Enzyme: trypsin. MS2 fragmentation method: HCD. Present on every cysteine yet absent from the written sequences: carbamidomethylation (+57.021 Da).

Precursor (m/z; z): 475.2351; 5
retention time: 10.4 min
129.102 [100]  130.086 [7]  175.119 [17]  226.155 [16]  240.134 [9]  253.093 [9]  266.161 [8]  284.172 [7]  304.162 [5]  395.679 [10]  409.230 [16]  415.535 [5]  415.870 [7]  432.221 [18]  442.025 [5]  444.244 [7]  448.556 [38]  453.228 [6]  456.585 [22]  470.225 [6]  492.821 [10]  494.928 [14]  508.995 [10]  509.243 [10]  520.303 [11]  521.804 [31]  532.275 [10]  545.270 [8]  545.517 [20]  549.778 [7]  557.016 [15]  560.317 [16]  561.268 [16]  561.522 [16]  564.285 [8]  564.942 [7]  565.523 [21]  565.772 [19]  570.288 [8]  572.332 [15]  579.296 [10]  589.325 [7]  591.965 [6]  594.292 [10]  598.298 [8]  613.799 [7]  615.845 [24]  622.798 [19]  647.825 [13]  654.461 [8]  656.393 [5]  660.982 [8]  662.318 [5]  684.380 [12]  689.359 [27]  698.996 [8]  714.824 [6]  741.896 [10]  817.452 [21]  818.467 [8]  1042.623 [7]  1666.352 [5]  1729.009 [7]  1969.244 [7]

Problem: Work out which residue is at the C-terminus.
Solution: Arginine, i.e. R.

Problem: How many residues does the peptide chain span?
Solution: Residues: 19.

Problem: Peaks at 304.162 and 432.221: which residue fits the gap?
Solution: gap=128.059; residue=glutamine (Q); residue mass=128.059

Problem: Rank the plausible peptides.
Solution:
  IKEEM(ox)NEDHSTPKKEKQER	98%

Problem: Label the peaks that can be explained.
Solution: 175.119: y1; 304.162: y2; 432.221: y3; 560.317: y4; 689.359: y5; 817.452: y6; 409.230: y6++; 521.804: y8++; 572.332: y9++; 615.845: y10++; 684.380: y11++; 456.585: y11+++; 494.928: y12+++